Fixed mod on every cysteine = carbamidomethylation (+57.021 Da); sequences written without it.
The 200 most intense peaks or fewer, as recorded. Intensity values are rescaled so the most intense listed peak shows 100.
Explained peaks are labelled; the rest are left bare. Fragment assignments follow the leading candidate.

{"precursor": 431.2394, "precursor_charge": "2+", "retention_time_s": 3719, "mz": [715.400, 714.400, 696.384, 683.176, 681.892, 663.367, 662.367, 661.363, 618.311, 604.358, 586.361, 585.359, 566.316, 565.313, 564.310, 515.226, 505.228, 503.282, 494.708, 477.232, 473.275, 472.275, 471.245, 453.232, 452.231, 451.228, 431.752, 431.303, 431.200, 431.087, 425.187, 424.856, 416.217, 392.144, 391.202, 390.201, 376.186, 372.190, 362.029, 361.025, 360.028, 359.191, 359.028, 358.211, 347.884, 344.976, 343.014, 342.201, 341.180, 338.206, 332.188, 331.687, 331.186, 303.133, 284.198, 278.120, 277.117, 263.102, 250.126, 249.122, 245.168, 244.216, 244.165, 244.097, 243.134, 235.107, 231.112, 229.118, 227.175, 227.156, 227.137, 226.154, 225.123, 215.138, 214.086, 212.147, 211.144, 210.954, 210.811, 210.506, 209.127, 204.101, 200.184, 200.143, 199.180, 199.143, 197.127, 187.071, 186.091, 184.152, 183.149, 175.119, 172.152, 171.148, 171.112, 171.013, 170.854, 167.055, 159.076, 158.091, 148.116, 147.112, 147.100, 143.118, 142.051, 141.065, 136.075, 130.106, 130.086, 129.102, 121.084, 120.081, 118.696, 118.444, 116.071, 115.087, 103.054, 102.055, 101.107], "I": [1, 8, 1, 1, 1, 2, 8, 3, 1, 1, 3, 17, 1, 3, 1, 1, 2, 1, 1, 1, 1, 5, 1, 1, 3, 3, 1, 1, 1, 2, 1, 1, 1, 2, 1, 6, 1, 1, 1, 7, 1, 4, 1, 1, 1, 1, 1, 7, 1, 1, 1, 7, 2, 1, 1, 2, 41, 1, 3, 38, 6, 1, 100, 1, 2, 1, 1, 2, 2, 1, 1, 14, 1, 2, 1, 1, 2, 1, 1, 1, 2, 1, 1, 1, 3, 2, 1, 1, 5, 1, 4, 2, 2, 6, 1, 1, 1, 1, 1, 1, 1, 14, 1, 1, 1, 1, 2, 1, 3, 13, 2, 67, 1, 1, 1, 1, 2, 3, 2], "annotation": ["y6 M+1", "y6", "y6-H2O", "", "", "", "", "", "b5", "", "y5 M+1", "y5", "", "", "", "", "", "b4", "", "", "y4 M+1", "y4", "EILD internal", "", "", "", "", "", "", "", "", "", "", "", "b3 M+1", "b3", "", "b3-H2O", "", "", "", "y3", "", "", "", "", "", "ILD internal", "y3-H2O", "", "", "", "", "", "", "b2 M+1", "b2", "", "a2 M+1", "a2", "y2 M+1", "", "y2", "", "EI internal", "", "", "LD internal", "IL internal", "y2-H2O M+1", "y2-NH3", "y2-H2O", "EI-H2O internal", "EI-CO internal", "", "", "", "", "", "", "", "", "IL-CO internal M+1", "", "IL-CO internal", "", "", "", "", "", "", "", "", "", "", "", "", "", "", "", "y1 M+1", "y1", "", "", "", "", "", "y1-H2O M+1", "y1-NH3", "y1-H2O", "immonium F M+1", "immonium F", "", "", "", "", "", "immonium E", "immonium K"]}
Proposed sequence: FEILDPK, near certain
Theoretical neutral mass: 860.4644 Da
Mass error: -0.1 ppm
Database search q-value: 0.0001
Protein match: Proteasome subunit alpha type (AXG93_138s1220, A0A176VNJ1)
Taxon: Marchantia polymorpha
Order not shown by the fragments: none

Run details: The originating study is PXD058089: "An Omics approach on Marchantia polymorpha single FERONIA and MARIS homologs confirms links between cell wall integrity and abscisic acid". The sample is from Marchantia polymorpha. Experimental condition: run type: fraction series; material: thallus with rhizoids; pooled conditions: Tak-1, Tak-2, Mpfer-1, Mpmri-1; extract: strong cation exchange fractionation; fraction: SCX fraction 7. The digestion used trypsin. The instrument in this experiment was Q Exactive Plus; ions were fragmented by HCD.